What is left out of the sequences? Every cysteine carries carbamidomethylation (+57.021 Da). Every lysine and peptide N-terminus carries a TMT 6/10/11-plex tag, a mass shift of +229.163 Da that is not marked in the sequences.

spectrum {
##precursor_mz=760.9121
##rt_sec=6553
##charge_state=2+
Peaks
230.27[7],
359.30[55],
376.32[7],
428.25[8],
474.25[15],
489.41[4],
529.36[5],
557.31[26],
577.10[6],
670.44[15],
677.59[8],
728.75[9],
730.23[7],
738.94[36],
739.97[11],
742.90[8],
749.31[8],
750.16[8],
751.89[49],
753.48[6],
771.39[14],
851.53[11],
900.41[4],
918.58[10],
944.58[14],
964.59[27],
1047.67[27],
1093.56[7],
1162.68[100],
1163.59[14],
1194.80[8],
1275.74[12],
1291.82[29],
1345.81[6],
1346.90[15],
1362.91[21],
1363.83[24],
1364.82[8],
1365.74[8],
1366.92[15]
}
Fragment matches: 359.30 = y3+, 428.25 = b2+, 474.25 = y4+, 529.36 = a3+, 557.31 = b3+, 670.44 = b4+, 751.89 = precursor-H2O++, 753.48 = b5-H2O+, 771.39 = b5+, 851.53 = y7+, 918.58 = b6+, 964.59 = y8+, 1047.67 = b7+, 1093.56 = y9+, 1162.68 = b8+, 1163.59 = b8+ 13C, 1194.80 = y10+, 1275.74 = b9+, 1346.90 = b10+
ID: PTELTFEDIAR
Probability correct: 0.99
Monoisotopic mass: 1519.8085 Da
Precursor error: +0.7 ppm
Backbone bonds with an ion: 10 of 10
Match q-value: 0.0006
From protein: NAD-dependent protein deacetylase Sirt2 (PAPYR_2119, A0ABQ8UQV6)
Residues: 20-30
Species: Paratrimastix pyriformis
Measured neutral mass: 1519.810 Da

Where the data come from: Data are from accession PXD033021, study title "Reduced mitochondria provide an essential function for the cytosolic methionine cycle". The sample is from Paratrimastix pyriformis. Sample details: material: cells; tmt channels: differential centrifugation subcellular fractions (LOPIT). Enzymatic digestion was performed using trypsin. The spectra come from Orbitrap Fusion, and fragmentation was by CID. Fragment m/z values are accurate only to about 0.5.